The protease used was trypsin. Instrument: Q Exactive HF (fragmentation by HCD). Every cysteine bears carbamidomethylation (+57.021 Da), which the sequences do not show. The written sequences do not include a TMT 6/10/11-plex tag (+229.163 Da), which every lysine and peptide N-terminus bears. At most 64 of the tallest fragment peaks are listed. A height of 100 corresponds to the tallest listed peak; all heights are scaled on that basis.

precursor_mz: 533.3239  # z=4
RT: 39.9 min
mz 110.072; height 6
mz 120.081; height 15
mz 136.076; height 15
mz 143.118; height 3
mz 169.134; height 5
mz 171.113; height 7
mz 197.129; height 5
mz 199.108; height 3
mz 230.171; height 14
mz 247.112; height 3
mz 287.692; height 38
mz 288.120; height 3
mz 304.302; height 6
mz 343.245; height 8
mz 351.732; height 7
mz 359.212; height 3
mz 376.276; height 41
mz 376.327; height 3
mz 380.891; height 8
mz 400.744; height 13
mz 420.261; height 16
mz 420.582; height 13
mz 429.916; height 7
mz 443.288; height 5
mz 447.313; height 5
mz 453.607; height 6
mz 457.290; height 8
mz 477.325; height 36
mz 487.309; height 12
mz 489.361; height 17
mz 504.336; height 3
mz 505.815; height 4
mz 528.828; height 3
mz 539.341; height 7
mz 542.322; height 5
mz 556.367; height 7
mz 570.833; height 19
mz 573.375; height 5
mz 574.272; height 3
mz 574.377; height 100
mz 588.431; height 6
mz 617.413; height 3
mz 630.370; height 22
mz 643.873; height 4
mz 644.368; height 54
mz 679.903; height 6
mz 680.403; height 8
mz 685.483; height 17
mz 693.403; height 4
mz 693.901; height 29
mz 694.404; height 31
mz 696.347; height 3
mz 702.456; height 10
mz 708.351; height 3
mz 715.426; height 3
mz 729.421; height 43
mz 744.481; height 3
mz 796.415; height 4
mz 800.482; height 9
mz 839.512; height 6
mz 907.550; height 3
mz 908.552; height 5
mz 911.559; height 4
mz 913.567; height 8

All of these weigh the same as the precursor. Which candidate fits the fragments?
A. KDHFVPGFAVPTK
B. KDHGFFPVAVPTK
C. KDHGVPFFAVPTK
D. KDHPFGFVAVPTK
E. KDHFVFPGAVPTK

D. Totals of matched b and y ions: 11 for A, 13 for B, 11 for C, 16 for D and 11 for E.

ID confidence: very strong
Peak labels: 110.072 (Imm-H), 120.081 (Imm-F), 143.118 (int VA-28), 169.134 (int VP-28), 171.113 (int VA), 197.129 (int VP), 199.108 (int PT), 230.171 (tag ion), 287.692 (y3(2+)), 351.732 (b2(2+)), 376.276 (y1), 380.891 (b6(3+)), 420.261 (b3(2+)), 429.916 (b7(3+)), 477.325 (y2), 542.322 (b5(2+)), 556.367 (y3-18), 570.833 (b6(2+)), 574.377 (y3), 644.368 (b7(2+)), 693.901 (b8(2+)), 694.404 (b8(2+) M+1), 702.456 (b2), 729.421 (b9(2+)), 744.481 (y5), 839.512 (b3)